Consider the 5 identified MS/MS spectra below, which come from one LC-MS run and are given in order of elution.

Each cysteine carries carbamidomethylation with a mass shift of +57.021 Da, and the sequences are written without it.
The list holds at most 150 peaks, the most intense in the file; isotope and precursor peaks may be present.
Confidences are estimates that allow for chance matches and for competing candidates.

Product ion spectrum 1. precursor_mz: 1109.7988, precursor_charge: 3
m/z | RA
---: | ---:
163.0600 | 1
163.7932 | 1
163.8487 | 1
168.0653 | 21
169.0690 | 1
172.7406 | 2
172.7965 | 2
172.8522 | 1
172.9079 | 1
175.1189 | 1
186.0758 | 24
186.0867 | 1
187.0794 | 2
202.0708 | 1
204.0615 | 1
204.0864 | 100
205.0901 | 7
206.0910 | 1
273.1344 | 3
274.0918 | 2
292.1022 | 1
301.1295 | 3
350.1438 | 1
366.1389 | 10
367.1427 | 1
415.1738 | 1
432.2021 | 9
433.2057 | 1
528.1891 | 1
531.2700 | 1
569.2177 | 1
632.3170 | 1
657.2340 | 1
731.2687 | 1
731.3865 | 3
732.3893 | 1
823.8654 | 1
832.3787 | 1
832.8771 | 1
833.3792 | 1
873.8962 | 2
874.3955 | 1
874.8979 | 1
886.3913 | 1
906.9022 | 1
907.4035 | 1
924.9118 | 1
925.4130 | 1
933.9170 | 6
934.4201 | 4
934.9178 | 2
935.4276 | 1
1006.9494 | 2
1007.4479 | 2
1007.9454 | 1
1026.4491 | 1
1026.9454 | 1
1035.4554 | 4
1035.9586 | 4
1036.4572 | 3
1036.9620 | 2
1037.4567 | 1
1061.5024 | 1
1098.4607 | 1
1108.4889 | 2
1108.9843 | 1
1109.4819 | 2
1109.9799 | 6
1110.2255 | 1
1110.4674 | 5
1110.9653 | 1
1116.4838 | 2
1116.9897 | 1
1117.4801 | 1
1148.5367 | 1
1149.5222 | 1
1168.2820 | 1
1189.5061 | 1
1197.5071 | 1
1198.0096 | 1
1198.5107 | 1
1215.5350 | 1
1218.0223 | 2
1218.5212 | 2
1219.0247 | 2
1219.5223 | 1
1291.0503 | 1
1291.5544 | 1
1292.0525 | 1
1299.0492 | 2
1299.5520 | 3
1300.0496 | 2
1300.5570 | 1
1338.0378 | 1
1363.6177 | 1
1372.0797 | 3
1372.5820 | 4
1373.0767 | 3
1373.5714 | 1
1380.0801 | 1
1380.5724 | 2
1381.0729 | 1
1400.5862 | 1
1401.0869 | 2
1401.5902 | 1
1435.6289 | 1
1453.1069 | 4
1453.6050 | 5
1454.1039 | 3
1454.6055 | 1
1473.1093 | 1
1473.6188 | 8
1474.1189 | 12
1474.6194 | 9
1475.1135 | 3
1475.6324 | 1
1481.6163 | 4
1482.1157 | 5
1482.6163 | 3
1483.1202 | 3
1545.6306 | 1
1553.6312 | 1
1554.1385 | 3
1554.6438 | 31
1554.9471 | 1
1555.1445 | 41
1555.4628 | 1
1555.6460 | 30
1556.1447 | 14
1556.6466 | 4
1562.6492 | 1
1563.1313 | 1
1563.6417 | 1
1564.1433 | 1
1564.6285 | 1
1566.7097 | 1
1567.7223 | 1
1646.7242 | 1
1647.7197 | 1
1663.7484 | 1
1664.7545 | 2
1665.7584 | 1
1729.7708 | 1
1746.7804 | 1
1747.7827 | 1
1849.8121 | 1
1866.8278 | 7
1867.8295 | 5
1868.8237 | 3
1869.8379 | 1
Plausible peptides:
1) HYTNSSQDVTVPCR, glycosylated (about 1664 Da of glycan, composition uncertain), highly likely
Fragment assignments: 204.09 HexNAc, 186.08 HexNAc-H2O, 168.07 HexNAc-2H2O, 366.14 HexHexNAc, 432.20 y3, 1866.83 Y1, 205.09 HexNAc+i, 933.92 Y1^2, 1867.83 Y1+i, 1035.46 Y2^2, 1035.96 Y2^2+i, 934.42 Y1^2+i, 731.39 y6, 301.13 b2, 1036.46 Y2^2+2i, 1868.82 Y1+2i, 273.13 a2, 934.92 Y1^2+2i, 1036.96 Y2^2+3i, 187.08 HexNAc-H2O+i, 1116.48 Y3^2, 1664.75 Y0+i, 1663.75 Y0, 169.07 HexNAc-2H2O+i, 632.32 y5, 1116.99 Y3^2+i, 1197.51 Y4^2, 367.14 HexHexNAc+i, 732.39 y6+i, 433.21 y3+i, 1148.54 y10, 415.17 y3-NH3, 935.43 Y1^2+3i, 1198.51 Y4^2+2i, 206.09 HexNAc+2i, 1198.01 Y4^2+i, 1869.84 Y1+3i, 1665.76 Y0+2i

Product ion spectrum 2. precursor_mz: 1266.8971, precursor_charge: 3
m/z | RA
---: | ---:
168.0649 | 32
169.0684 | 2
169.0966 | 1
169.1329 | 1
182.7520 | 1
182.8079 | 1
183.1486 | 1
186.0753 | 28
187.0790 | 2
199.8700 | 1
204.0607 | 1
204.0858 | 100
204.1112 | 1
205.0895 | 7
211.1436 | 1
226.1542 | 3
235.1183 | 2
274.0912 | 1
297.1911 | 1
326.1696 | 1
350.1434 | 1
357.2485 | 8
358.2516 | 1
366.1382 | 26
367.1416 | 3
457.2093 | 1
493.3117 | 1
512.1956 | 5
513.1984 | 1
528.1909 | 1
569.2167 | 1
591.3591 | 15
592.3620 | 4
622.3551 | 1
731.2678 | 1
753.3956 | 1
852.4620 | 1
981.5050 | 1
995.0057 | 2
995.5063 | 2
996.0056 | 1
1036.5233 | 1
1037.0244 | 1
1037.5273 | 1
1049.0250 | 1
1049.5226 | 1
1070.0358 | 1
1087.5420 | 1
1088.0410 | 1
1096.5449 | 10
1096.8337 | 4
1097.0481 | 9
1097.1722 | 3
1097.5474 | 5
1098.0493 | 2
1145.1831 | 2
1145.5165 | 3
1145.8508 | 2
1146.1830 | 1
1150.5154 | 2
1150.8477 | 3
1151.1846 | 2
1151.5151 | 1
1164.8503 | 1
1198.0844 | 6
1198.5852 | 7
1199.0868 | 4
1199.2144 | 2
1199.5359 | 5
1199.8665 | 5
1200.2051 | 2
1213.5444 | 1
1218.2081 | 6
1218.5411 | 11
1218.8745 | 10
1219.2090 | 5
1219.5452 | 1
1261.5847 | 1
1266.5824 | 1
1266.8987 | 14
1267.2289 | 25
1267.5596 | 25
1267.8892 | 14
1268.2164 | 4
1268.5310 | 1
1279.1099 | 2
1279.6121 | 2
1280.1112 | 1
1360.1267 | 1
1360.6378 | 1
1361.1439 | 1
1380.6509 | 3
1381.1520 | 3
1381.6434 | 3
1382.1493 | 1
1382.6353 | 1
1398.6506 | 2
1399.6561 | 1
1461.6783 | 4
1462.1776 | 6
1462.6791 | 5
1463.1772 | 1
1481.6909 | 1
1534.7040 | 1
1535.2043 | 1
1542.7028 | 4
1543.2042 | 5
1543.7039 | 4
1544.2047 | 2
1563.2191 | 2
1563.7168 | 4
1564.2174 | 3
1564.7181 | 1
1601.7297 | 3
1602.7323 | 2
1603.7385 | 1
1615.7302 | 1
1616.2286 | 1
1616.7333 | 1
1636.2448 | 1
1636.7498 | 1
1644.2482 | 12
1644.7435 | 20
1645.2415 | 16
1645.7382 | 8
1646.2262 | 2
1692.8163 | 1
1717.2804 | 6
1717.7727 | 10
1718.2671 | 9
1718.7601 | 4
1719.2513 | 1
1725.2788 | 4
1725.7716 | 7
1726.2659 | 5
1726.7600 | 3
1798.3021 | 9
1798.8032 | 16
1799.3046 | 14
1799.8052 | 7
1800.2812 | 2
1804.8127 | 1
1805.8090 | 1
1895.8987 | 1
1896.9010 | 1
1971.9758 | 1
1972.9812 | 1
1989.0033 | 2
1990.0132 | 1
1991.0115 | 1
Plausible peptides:
1) APKPVEMVEN(HexNAc5Hex4Fuc1)STDPHPIK, highly likely
Fragment assignments: 204.09 HexNAc, 168.06 HexNAc-2H2O, 186.08 HexNAc-H2O, 366.14 HexHexNAc, 1267.23 p^3+i, 1267.56 p^3+2i, 591.36 y5, 1267.89 p^3+3i, 1266.90 p^3, 1096.54 Y1^2, 1097.05 Y1^2+i, 357.25 y3, 1198.59 Y2^2+i, 205.09 HexNAc+i, 1198.08 Y2^2, 1097.55 Y1^2+2i, 512.20 HexHexNAcFuc, 592.36 y5+i, 1199.09 Y2^2+2i, 367.14 HexHexNAc+i, 1381.64 b13-H2O+i, 226.15 int. PK, 1380.65 b13-H2O, 235.12 int. PH, 169.07 HexNAc-2H2O+i, 1398.65 b13, 1098.05 Y1^2+3i, 1279.61 Y3^2+i, 187.08 HexNAc-H2O+i, 995.01 Y0^2, 995.51 Y0^2+i, 1279.11 Y3^2, 1989.00 Y0, 1399.66 b13+i, 1990.01 Y0+i, 169.10 b2, 297.19 b3, 1360.64 Y4^2+i, 1280.11 Y3^2+2i, 350.14 int. DPH, 358.25 y3+i, 183.15 int. PI-CO, 1360.13 Y4^2, 528.19 Hex2HexNAc, 1361.14 Y4^2+2i, 326.17 int. PVE, 996.01 Y0^2+2i, 211.14 int. PI, 513.20 HexHexNAcFuc+i, 1991.01 Y0+2i, 1382.64 b13-H2O+2i, 457.21 int. PVEM

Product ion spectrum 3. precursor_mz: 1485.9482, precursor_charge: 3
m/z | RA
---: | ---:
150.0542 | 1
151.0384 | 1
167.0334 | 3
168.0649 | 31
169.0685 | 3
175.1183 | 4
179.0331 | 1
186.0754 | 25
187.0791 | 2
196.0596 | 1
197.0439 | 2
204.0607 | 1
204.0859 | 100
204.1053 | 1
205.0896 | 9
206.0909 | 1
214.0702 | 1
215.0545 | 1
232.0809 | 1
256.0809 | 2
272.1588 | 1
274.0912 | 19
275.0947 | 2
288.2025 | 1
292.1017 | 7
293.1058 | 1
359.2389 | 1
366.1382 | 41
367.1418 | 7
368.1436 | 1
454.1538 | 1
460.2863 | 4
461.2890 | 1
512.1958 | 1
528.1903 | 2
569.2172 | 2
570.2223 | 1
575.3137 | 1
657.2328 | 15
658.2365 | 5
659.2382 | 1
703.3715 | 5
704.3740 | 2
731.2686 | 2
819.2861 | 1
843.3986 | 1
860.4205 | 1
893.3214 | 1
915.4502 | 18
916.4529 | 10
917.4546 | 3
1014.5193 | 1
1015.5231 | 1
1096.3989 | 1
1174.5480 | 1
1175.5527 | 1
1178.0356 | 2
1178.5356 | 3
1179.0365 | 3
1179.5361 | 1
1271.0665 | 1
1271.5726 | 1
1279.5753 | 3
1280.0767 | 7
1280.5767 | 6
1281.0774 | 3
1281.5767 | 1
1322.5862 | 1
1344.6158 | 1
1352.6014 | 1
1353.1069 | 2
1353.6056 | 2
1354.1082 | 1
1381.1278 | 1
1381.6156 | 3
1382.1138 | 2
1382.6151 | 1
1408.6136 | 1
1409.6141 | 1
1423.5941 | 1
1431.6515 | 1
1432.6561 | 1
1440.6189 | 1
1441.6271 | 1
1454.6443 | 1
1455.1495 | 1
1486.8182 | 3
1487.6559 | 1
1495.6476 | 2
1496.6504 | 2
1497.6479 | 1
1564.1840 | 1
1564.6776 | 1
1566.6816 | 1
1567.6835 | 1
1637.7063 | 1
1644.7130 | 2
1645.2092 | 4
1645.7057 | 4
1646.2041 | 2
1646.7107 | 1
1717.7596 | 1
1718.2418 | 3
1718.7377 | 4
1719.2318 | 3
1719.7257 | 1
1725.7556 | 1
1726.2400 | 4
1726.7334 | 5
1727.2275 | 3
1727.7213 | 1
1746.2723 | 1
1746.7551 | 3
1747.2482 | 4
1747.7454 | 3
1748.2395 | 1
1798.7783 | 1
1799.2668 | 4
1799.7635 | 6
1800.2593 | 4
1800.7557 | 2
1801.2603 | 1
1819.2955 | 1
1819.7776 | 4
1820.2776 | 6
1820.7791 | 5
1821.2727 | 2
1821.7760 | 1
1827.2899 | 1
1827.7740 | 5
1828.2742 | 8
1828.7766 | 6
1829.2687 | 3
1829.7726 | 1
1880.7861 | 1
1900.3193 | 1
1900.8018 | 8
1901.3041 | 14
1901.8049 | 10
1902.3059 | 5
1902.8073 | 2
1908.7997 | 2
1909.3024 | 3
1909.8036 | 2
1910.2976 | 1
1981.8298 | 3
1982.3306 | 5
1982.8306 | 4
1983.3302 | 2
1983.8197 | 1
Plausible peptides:
1) GLTFQQN(HexNAc5Hex4Fuc1NeuAc1)ASSM(ox)CVPDQDTAIR, highly likely
Fragment assignments: 204.09 HexNAc, 366.14 HexHexNAc, 168.06 HexNAc-2H2O, 186.08 HexNAc-H2O, 274.09 NeuAc-H2O, 915.45 y8, 657.23 HexHexNAcNeuAc, 916.45 y8+i, 205.09 HexNAc+i, 1280.08 Y1^2+i, 292.10 NeuAc, 367.14 HexHexNAc+i, 1280.58 Y1^2+2i, 658.24 HexHexNAcNeuAc+i, 703.37 y6, 460.29 y4, 175.12 y1, 1279.58 Y1^2, 169.07 HexNAc-2H2O+i, 1281.08 Y1^2+3i, 1178.54 Y0^2+i, 1179.04 Y0^2+2i, 917.45 y8+2i, 528.19 Hex2HexNAc, 187.08 HexNAc-H2O+i, 275.09 NeuAc-H2O+i, 704.37 y6+i, 1495.65 y13, 1496.65 y13+i, 1178.04 Y0^2, 1014.52 y9, 368.14 HexHexNAc+2i, 512.20 HexHexNAcFuc, 1174.55 y10, 1179.54 Y0^2+3i, 206.09 HexNAc+2i, 659.24 HexHexNAcNeuAc+2i, 1408.61 y12, 1431.65 y13-CH4SO, 1432.66 y13-CH4SO+i, 293.11 NeuAc+i, 575.31 y5, 1175.55 y10+i, 461.29 y4+i, 1409.61 y12+i, 1497.65 y13+2i, 1015.52 y9+i, 1344.62 y12-CH4SO

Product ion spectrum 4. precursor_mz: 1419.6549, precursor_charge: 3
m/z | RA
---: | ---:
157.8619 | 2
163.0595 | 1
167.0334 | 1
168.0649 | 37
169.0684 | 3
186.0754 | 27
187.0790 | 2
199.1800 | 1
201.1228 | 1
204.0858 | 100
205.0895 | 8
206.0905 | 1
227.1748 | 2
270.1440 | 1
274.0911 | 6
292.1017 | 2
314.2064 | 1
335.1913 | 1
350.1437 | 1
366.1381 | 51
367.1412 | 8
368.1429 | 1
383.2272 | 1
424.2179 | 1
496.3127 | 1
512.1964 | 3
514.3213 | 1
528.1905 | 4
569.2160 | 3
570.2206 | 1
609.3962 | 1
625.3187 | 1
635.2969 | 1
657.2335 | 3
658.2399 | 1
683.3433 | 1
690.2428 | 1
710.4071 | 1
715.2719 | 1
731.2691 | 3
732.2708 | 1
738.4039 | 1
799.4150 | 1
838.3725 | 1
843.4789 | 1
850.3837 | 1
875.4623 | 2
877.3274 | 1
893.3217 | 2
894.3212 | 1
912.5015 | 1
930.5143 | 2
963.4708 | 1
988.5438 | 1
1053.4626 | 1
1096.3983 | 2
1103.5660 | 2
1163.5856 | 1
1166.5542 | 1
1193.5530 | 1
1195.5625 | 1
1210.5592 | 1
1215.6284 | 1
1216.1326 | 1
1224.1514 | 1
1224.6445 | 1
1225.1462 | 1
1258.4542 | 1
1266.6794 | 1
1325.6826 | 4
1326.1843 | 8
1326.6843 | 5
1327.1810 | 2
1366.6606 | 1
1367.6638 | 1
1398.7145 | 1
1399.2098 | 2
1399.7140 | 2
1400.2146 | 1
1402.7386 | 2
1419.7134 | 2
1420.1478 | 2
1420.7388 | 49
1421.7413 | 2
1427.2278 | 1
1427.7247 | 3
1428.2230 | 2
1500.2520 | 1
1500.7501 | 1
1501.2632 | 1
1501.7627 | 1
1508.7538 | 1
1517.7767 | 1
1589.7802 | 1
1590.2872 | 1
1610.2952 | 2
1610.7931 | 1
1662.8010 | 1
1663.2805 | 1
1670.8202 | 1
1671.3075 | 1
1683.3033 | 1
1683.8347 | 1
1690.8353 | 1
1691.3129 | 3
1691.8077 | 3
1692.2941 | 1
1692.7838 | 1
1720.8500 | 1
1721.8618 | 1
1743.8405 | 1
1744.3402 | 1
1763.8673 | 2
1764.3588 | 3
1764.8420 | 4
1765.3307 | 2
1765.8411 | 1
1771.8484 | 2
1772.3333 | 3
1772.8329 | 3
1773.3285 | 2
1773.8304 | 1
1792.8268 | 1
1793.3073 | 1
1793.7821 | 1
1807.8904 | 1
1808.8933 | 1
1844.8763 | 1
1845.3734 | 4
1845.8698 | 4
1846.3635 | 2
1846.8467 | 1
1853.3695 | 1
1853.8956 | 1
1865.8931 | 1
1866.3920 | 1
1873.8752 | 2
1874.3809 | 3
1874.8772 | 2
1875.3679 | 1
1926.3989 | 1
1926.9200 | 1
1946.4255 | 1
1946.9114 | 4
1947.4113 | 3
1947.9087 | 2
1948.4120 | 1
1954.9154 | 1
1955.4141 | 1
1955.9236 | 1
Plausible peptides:
1) LLISSLSESPASVSILSQADNTSK plus an N-glycan near 1810 Da; its composition is open, highly likely
Fragment assignments: 204.09 HexNAc, 366.14 HexHexNAc, 168.06 HexNAc-2H2O, 186.08 HexNAc-H2O, 205.09 HexNAc+i, 367.14 HexHexNAc+i, 1326.18 Y1^2+i, 1326.68 Y1^2+2i, 1325.68 Y1^2, 528.19 Hex2HexNAc, 169.07 HexNAc-2H2O+i, 512.20 HexHexNAcFuc, 1427.72 Y2^2+i, 1399.21 Y1+Fuc^2+i, 1327.18 Y1^2+3i, 227.17 b2, 187.08 HexNAc-H2O+i, 1428.22 Y2^2+2i, 1399.71 Y1+Fuc^2+2i, 930.51 b9, 1398.71 Y1+Fuc^2, 1500.75 y15-NH3, 496.31 b5-H2O, 199.18 a2, 850.38 y8, 1266.68 b13-H2O, 1427.23 Y2^2, 1163.59 y11, 514.32 b5, 206.09 HexNAc+2i, 368.14 HexHexNAc+2i, 1501.76 y15-NH3+i, 1400.21 Y1+Fuc^2+3i, 201.12 int. IS, 314.21 int. LIS

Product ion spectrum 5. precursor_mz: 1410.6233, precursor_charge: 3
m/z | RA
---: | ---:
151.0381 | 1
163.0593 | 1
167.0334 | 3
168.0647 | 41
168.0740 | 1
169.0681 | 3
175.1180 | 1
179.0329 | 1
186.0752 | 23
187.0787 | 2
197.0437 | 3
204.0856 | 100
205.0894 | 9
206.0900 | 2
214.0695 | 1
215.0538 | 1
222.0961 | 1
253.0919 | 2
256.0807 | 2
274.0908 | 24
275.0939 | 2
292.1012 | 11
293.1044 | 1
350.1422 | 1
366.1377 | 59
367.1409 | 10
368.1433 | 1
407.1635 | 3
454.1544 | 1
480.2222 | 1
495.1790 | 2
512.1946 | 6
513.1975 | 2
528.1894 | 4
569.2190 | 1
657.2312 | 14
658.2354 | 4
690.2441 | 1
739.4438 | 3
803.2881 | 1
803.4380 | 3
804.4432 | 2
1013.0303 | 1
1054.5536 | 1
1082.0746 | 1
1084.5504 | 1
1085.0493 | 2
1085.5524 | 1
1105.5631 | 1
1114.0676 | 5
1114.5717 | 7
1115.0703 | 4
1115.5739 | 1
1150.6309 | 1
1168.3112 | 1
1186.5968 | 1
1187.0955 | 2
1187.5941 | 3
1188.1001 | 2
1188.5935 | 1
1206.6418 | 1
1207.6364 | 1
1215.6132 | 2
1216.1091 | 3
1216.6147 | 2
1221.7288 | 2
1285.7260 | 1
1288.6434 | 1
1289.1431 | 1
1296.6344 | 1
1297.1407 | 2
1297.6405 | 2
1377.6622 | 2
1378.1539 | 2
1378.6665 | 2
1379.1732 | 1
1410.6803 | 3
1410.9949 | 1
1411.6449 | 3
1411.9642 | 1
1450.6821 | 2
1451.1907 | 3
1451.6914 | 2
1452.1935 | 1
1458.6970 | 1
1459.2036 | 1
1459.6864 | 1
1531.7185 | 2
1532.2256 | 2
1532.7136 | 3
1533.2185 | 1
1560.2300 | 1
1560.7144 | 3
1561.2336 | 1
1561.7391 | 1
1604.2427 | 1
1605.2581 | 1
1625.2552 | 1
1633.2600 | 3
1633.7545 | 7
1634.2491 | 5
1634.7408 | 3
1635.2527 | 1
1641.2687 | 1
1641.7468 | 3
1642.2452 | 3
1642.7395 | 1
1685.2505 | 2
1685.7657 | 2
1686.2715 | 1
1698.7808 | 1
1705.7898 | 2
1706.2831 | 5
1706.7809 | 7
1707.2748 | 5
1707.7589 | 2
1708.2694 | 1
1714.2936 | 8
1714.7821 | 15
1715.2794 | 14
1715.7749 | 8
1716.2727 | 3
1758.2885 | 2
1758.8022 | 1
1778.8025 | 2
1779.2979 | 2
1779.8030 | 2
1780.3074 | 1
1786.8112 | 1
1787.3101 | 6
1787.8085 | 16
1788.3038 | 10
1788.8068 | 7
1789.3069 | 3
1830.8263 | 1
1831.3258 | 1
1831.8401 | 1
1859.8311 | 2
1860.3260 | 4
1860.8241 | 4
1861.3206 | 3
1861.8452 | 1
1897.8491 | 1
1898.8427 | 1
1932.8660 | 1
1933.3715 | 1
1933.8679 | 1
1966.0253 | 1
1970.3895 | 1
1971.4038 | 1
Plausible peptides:
1) DHNATSILQQLPLLSAM(ox)R plus an N-glycan near 2206 Da; its composition is open, highly likely
Fragment assignments: 204.09 HexNAc, 366.14 HexHexNAc, 168.06 HexNAc-2H2O, 274.09 NeuAc-H2O, 186.08 HexNAc-H2O, 657.23 HexHexNAcNeuAc, 292.10 NeuAc, 367.14 HexHexNAc+i, 205.09 HexNAc+i, 1114.57 Y1^2+i, 512.19 HexHexNAcFuc, 1114.07 Y1^2, 528.19 Hex2HexNAc, 1115.07 Y1^2+2i, 658.24 HexHexNAcNeuAc+i, 803.44 y7, 169.07 HexNAc-2H2O+i, 1216.11 Y2^2+i, 739.44 y7-CH4SO, 1187.59 Y1+Fuc^2+i, 253.09 b2, 1378.67 Y4^2+2i, 1378.15 Y4^2+i, 187.08 HexNAc-H2O+i, 275.09 NeuAc-H2O+i, 1187.10 Y1+Fuc^2, 804.44 y7+i, 1215.61 Y2^2, 1216.61 Y2^2+2i, 1297.14 Y3^2+i, 1297.64 Y3^2+2i, 1188.10 Y1+Fuc^2+2i, 513.20 HexHexNAcFuc+i, 1377.66 Y4^2, 1221.73 y11-CH4SO, 480.22 y4, 368.14 HexHexNAc+2i, 1115.57 Y1^2+3i, 1296.63 Y3^2, 1379.17 Y4^2+3i, 293.10 NeuAc+i, 1285.73 y11, 1188.59 Y1+Fuc^2+3i

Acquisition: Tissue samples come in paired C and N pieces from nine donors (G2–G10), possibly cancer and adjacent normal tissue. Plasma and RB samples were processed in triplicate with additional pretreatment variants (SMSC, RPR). Digestion enzyme: trypsin. Fragmentation was carried out by HCD.